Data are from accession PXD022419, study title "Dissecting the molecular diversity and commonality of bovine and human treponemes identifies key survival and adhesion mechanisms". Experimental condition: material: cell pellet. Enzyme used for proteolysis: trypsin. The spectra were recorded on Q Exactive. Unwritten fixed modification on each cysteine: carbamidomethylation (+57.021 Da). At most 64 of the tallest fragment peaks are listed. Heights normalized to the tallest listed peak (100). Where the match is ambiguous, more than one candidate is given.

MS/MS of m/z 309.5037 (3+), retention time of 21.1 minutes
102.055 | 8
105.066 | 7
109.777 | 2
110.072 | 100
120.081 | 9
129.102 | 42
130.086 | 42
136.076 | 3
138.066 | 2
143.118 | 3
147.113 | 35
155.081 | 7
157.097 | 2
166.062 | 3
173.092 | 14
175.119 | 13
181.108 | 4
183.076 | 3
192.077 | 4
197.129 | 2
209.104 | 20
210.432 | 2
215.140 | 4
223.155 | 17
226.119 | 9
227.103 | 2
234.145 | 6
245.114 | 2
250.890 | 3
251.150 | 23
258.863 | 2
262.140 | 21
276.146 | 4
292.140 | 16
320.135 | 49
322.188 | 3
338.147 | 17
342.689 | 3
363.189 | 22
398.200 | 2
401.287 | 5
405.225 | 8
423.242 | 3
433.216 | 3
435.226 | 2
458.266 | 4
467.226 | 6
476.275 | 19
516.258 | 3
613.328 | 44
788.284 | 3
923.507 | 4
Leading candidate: IEAHLTDK
Reliability: secure
Formula: C40H67N11O14
Precursor error: +2.6 ppm
Backbone bonds with an ion: 6 of 7
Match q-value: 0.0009
Neutral mass: 925.489 Da
Explained peaks:
  110.07 imm. H
  320.14 int. EAH-H2O
  613.33 y5
  130.09 y1-NH3
  129.10 y1-H2O
  147.11 y1
  251.15 int. HL
  363.19 y3
  262.14 y2
  209.10 int. AH
  476.28 y4
  223.16 int. HL-CO
  338.15 int. EAH
  173.09 y3-H2O^2
  226.12 b4^2
  102.06 imm. E
  467.23 int. HLTD
  215.14 a2
  181.11 int. AH-CO
  458.27 y4-H2O
  433.22 b4-H2O
  342.69 y6^2
  322.19 int. AHL
  245.11 y2-NH3
  398.20 y7-H2O^2